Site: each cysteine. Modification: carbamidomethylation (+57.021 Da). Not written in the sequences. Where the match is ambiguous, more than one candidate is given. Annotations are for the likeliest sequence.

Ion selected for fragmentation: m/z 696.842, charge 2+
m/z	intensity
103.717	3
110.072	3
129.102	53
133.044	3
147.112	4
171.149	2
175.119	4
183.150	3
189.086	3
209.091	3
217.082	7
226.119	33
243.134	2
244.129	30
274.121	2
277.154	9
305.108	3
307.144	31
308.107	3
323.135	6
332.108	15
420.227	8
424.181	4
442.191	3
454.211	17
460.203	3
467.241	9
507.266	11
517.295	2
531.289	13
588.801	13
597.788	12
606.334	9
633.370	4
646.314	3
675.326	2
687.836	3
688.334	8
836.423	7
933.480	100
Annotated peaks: 175.12 y1+ +R, 507.27 y4+ +GFQ, 606.33 y5+ +V, 836.42 y7+ +TE, 933.48 y8+ +P, 467.24 y8++, 531.29 y9++ +K, 588.80 y10++ +D, 646.31 y11++ +D, 217.08 b2+ +TD, 332.11 b3+ +D, 460.20 b4+ +K, 442.19 b4-H2O+, 189.09 a2+, 687.84 prec-H2O++, 688.33 prec-NH3++, 244.13 internal DK
ID: TDDKPTEVGFQR
Confidence: almost certain, 99%
Chemical formula: C59H93N17O22
Calculated mass: 1391.6681 Da
Cleavages seen: 8 of 11
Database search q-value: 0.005
Source protein: ATP synthase subunit b (PSYICH_LOCUS5346, A0A9P0CQM4)

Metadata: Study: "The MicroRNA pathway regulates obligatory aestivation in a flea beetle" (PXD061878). Organism of origin: Psylliodes chrysocephalus. Recorded for this sample: material: whole body, adult females (pool of 4). The enzyme used for digestion was trypsin. The peptide ions were fragmented by HCD; the mass spectrometer was Q Exactive.